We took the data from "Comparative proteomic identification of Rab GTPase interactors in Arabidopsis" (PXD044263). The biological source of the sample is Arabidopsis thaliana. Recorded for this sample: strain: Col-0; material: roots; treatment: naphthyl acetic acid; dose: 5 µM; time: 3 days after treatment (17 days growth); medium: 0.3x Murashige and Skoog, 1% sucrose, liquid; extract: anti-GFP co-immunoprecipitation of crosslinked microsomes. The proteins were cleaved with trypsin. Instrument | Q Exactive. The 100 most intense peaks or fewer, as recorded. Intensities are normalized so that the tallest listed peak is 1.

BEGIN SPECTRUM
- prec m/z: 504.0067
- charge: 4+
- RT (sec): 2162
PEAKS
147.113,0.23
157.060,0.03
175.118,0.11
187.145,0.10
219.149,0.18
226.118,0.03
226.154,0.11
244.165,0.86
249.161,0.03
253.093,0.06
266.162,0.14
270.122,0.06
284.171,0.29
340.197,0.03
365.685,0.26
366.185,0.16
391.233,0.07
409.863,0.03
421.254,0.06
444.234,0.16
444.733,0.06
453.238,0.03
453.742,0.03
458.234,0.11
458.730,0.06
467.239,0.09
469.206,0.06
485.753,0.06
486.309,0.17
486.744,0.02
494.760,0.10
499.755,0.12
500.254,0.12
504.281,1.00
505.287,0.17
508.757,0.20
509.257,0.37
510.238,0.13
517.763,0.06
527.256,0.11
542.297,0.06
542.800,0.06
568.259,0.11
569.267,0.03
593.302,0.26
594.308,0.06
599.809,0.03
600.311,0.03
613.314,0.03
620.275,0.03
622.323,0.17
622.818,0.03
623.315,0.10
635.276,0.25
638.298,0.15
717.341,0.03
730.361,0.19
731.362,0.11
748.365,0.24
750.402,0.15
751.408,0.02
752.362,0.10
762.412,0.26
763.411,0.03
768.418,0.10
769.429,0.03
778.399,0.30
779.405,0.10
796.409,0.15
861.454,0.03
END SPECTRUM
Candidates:
1. EWNRPLHTLNPQQDHK, 0.99
Monoisotopic mass: 2011.9977 Da; Cleavages seen: 8 of 15; Protein's organism: Arabidopsis thaliana; Stretches of unproven order: E1-P5, L9-N10, P11-Q12, Q13-D14
Interpreted peaks: 147.113 = y(1)+ | 266.162 = y(2)-H2O+ | 284.171 = y(2)+ | 444.234 = y(11)+++ | 458.234 = b(7)-H2O++ | 467.239 = b(7)++ | 469.206 = PQQD internal | 499.755 = prec-NH3++++ | 508.757 = b(8)-H2O++ | 517.763 = b(8)++ | 527.256 = y(4)+ | 568.259 = b(4)-H2O+ | 569.267 = b(4)-H2O+ M+1 | 622.323 = b(10)-H2O++ | 752.362 = y(6)+ | 768.418 = a(6)+ | 778.399 = b(6)-H2O+ | 779.405 = b(6)-H2O+ M+1 | 796.409 = b(6)+